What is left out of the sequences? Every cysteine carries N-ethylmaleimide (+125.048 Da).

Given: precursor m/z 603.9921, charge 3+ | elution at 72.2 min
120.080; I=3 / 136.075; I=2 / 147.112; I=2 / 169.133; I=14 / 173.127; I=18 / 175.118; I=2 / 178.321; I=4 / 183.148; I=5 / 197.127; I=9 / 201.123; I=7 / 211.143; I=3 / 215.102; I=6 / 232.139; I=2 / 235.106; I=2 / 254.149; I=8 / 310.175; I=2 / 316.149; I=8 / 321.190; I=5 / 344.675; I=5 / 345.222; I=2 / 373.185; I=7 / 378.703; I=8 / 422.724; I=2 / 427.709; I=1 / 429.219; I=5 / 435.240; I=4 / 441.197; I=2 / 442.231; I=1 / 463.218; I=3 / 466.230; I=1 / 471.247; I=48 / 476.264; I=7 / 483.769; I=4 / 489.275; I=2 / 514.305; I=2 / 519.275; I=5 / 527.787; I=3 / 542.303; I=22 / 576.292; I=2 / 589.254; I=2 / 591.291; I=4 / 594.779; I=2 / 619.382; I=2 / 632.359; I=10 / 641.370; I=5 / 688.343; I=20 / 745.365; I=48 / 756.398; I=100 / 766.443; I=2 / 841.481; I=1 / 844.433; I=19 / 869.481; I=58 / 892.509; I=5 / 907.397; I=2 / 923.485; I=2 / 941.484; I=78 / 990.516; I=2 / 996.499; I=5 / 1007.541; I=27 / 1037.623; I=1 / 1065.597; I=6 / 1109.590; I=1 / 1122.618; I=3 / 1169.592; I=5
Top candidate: RTGNIVDIPVGPDMLGR
Confidence in the match: 99%
Lower-ranked matches: none
Modifications: none; Precursor error: -1.2 ppm; Cleavages seen: 13 of 16
Fragment ions:
m/z 169.133: int(PV-CO)
m/z 175.118: y1
m/z 183.148: int(IP-CO)
m/z 197.127: int(PV)
m/z 211.143: int(IP)
m/z 215.102: int(VD)
m/z 232.139: y2
m/z 254.149: int(PVG)
m/z 321.190: b6++
m/z 344.675: y6++
m/z 345.222: y3
m/z 373.185: y7++
m/z 378.703: b7++
m/z 422.724: y8++
m/z 429.219: b4
m/z 435.240: b8++
m/z 442.231: int(NIVD)
m/z 466.230: int(PVGPD)
m/z 471.247: y9++
m/z 476.264: y4
m/z 483.769: b9++
m/z 514.305: a5
m/z 519.275: y10-NH3++
m/z 527.787: y10++
m/z 542.303: b5
m/z 576.292: y11-H2O++
m/z 591.291: y5
m/z 641.370: b6
m/z 688.343: y6
m/z 745.365: y7
m/z 756.398: b7
m/z 841.481: a8
m/z 844.433: y8
m/z 869.481: b8
m/z 941.484: y9
m/z 1065.597: b10
m/z 1122.618: b11
m/z 1169.592: y11

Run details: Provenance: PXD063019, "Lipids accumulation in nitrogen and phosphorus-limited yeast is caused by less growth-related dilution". Species listed for the study: Yarrowia lipolytica and Rhodotorula toruloides. The sample: strain: IFO0880; material: cells; method: label-free data-dependent acquisition, Orbitrap Fusion Lumos. The enzyme used for digestion was trypsin. Fragmented using HCD.